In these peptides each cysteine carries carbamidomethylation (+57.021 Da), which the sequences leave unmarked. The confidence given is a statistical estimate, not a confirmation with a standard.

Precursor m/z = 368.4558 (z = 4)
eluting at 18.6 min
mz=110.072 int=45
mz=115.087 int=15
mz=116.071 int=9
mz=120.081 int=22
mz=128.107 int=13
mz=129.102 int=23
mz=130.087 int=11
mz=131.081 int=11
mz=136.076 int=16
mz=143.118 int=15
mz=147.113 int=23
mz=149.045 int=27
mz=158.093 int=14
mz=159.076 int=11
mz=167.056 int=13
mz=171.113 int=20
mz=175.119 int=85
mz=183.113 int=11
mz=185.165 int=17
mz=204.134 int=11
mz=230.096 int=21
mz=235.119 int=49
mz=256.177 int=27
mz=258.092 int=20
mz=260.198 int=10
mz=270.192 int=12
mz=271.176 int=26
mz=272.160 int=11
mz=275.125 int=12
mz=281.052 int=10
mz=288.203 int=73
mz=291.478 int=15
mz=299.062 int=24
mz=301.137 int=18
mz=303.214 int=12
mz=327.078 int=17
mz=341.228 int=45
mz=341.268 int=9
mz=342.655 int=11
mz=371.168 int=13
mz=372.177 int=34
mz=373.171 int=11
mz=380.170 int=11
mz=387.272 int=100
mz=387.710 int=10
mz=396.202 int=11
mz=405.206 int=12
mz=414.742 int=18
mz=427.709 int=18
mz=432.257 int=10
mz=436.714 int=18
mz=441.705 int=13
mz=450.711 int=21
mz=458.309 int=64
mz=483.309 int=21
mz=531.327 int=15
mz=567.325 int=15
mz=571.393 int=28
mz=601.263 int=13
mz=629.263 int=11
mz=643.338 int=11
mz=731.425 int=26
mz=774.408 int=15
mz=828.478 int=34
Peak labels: 175.12: y1 +R, 288.20: y2 +L, 387.27: y3 +V, 458.31: y4 +A, 571.39: y5 +L, 731.43: y6 +C, 828.48: y7 +P, 414.74: y7²⁺, 171.11: b2 +LG, 272.16: b3 +T, 643.34: b6 +PHH, 450.71: b8²⁺ +PC, 158.09: y1-NH3, 270.19: y2-H2O, 271.18: y2-NH3, 441.71: b8-H2O²⁺, 143.12: a2, 131.08: internal-GT-CO, 159.08: internal-GT, 230.10: internal-PC-CO, 235.12: internal-PH, 258.09: internal-PC, 275.13: internal-HH, 372.18: internal-PHH, 629.26: internal-PHHPC, 110.07: imm H
Top candidate: LGTPHHPCLAVLR
Match probability: 0.99
Mods: only the fixed ones | Backbone bonds with an ion: 9 of 12 | Source protein: HD-GYP domain-containing protein (VC_2340, Q9KPM7) | Residues: 270-282 | Taxon: Vibrio cholerae

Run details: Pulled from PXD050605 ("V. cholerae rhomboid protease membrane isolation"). Derived from Vibrio cholerae O1 biovar El Tor str. N16961. Recorded for this sample: strain: N16961; material: membrane fraction; fraction: gel band 10. The proteins were cleaved with trypsin. What were the spectra measured on? Orbitrap Fusion Lumos.